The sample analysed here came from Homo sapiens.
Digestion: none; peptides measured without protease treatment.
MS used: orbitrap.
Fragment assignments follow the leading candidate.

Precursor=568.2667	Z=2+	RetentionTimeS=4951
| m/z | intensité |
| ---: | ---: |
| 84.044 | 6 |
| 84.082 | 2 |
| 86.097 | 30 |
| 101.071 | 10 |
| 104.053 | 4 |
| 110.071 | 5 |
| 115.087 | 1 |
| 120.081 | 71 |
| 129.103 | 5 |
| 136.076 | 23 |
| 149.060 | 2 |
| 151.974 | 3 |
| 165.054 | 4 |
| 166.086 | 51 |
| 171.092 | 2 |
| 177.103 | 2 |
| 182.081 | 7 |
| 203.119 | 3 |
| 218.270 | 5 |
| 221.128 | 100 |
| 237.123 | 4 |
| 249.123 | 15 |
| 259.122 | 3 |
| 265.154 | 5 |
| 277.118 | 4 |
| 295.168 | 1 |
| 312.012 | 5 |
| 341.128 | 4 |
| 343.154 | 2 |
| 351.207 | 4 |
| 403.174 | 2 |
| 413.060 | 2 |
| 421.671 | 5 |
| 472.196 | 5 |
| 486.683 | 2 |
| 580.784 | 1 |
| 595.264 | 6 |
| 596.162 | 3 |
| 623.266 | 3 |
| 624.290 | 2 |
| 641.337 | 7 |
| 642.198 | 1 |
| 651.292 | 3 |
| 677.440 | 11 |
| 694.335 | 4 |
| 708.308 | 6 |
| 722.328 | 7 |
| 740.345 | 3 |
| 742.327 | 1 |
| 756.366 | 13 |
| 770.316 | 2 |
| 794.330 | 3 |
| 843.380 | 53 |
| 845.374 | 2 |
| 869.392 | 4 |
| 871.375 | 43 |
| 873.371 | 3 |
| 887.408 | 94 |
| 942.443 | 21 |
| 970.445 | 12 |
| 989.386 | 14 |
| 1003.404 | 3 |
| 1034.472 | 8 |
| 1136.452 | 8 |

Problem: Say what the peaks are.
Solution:
104.053,imm(M)
120.081,imm(F)
136.076,imm(Y)
166.086,y(1)
221.128,a(2)
249.123,b(2)
265.154,y(2)
403.174,int MDR
641.337,y(5)
651.292,b(5)
708.308,b(6)
756.366,y(6)
843.380,a(7)
869.392,y(7)-H2O
871.375,b(7)
887.408,y(7)
942.443,a(8)
970.445,b(8)
1034.472,y(8)

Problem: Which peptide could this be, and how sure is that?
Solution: TFMDRGYVF
Confidence: very high

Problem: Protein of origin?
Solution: Dedicator of cytokinesis protein 10 (DOCK10, Q96BY6), residues 1065 to 1073.

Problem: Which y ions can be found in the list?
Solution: y1, y2, y5, y6, y7 and y8.

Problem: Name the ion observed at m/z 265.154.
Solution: m/z 265.154 is y(2): the last 2 residues (VF), charge 1+.

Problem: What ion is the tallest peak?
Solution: The peak at m/z 221.128 is assigned to a(2), which represents the first 2 residues (TF), charge 1+, minus CO.